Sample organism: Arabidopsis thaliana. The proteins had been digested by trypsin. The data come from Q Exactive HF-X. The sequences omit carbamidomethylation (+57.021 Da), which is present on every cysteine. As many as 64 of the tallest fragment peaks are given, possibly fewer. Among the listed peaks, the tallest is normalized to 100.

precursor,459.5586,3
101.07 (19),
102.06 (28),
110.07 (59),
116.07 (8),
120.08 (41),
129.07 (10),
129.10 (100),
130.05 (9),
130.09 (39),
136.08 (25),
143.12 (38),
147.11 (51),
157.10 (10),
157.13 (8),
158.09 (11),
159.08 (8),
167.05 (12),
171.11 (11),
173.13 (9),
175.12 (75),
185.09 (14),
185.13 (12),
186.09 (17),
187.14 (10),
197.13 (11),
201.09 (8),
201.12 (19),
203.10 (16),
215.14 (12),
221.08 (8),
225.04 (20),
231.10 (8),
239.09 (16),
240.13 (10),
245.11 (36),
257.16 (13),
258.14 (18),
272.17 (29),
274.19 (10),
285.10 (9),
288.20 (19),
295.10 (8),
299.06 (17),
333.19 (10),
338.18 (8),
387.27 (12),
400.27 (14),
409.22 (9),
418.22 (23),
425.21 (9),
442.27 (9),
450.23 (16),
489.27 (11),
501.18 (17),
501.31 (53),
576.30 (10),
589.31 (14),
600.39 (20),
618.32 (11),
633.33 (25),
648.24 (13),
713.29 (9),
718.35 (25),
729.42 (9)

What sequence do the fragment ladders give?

Precursor record: m/z 459.5586 | charge 3+ | neutral mass 1375.654 Da.

From a start of water plus a proton (19.018), the y ions read from the C-terminal end:
y1 175.12: +156.10 = R
y2 272.17: +97.05 = P
y3 400.27: +128.10 = K
y4 501.31: +101.04 = T
y5 600.39: +99.08 = V
y6 729.42: +129.03 = E
From: last y ion; to: whole peptide (MH+); difference: 647.24 = a gap, not read here

b-ion ladder, read starting at the N-terminus, from a single proton (1.007):
b2 285.10: +284.09 = a gap (could be H + M(+15.99), in either order)
b4 501.18: +216.08 = a gap (could be D + T, or E + S, in either order)
b5 648.24: +147.06 = F

Putting the steps together: <gap 284.09><gap 216.08>FEVTKPR. This is not a full sequence.

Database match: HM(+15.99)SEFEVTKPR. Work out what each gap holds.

284.09 Da is HM(+15.99), whose residues add up to 284.094.
216.08 Da is SE, whose residues add up to 216.075.
The peptide's calculated mass is 1375.655 Da.

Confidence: secure
Annotated peaks:
- E immonium, 102.06
- H immonium, 110.07
- F immonium, 120.08
- y1-17, 158.09
- y1, 175.12
- y2, 272.17
- b2, 285.10
- y3, 400.27
- b4, 501.18
- y4, 501.31
- y5, 600.39
- b5, 648.24
- b6-64, 713.29
- y6, 729.42